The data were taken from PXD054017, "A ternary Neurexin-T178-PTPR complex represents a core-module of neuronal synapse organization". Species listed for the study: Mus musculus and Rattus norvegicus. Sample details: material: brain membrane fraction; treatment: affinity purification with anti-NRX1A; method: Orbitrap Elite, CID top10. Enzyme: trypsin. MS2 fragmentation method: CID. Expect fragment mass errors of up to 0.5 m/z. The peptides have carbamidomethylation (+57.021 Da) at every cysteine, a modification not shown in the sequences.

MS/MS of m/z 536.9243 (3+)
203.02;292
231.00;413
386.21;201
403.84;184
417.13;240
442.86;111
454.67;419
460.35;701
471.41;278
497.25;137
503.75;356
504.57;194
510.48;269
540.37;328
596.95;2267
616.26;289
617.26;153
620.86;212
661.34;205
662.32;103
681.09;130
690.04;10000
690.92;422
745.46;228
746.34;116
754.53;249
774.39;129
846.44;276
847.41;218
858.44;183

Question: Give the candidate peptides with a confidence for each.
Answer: TEWLCLNCQTKR (99%)

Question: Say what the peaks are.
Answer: 540.37 y8(2+), 596.95 y9(2+) +L, 754.53 y11(2+) +EW, 231.00 b2 +TE, 417.13 b3 +W, 386.21 y3-H2O, 690.04 y10(2+) or b5

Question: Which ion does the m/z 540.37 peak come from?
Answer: The peak at m/z 540.37 is y8(2+): the last 8 residues (CLNCQTKR), charge 2+.

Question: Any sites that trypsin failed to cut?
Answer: 1 missed, following K11.

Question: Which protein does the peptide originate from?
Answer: Protein bassoon (Bsn, O88737, Mus musculus), residues 507 to 518; the same sequence is also encoded elsewhere (other genes: 1).